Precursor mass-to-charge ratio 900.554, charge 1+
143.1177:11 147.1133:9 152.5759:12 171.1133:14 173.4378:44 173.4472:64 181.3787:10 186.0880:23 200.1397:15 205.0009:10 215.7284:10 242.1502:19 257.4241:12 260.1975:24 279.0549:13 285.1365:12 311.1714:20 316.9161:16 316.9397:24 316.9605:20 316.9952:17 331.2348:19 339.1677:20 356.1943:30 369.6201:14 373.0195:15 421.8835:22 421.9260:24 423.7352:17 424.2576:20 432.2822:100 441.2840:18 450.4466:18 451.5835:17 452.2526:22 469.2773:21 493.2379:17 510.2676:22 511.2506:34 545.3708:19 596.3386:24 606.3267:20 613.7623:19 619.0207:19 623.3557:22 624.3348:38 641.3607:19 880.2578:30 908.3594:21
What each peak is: y1 +K at 147.1133, y2 +L at 260.1975, y3 +A at 331.2348, y4 +T at 432.2822, y5 +I at 545.3708, b2 +GI at 171.1133, b3 +A at 242.1502, b4 +N at 356.1943, b5 +I at 469.2773, b7 +TA at 641.3607, b4-NH3 at 339.1677, b5-NH3 at 452.2526, b7-H2O at 623.3557, b7-NH3 at 624.3348, a2 at 143.1177, a5 at 441.2840
Ranked matches:
  GIANITALK, 0.99
Modified residues: none; Chemical formula: C40H73N11O12; Intensity explained: 37%; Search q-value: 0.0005; Source protein: Spectrin alpha chain, non-erythrocytic 1 (SPTAN1, Q13813); Position in protein: 2032-2040; Protein's organism: Homo sapiens; Stretches of unproven order: G1-I2

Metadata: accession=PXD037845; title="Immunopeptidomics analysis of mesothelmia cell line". Organism(s): Homo sapiens. The experiment did not involve protease digestion of the sample. Data were collected on Orbitrap Fusion.